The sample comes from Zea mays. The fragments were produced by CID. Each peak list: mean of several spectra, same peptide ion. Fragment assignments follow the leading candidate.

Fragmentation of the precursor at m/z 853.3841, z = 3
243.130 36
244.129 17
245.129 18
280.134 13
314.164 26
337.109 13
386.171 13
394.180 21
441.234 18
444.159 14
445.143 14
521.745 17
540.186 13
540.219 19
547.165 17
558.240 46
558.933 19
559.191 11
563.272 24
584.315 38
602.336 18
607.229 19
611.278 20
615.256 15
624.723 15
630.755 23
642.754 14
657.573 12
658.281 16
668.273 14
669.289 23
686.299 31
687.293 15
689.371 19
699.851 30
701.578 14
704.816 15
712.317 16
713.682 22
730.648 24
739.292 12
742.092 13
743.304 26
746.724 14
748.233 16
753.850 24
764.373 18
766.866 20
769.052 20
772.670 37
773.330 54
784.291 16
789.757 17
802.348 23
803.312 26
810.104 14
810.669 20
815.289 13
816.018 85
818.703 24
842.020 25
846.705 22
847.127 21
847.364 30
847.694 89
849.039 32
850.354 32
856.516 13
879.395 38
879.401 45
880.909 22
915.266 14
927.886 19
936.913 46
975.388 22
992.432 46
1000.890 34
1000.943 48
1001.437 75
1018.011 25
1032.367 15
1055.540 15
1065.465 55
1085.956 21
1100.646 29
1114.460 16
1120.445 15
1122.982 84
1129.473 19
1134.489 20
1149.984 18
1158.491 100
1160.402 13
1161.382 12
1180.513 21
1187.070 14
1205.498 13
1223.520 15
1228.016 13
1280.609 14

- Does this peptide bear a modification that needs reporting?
  No, none.

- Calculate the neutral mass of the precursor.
  Neutral mass: 2557.130 Da; formula: (m/z − 1.00728) × 3.

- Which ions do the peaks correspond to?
  243.130 b2, 314.164 b3, 445.143 internal EADE, 540.219 b5-H2O, 558.240 b5, 584.315 y10 2+, 602.336 y5, 668.273 b6-H2O, 686.299 b6, 687.293 b6 13C, 689.371 y6, 699.851 y13 2+, 764.373 y14 2+, 772.670 y21 3+, 784.291 b7-NH3, 847.364 precursor-H2O 3+, 847.694 precursor-NH3 3+, 879.401 y16 2+, 936.913 y17 2+, 992.432 y18-NH3 2+, 1000.943 y18 2+, 1001.437 y18 2+ 13C, 1065.465 y19 2+, 1114.460 y20-NH3 2+, 1122.982 y20 2+, 1149.984 y21-NH3 2+, 1158.491 y21 2+, 1160.402 b10

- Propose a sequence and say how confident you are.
  IEADEQDDDESGSLEHVSQVVEK, 99%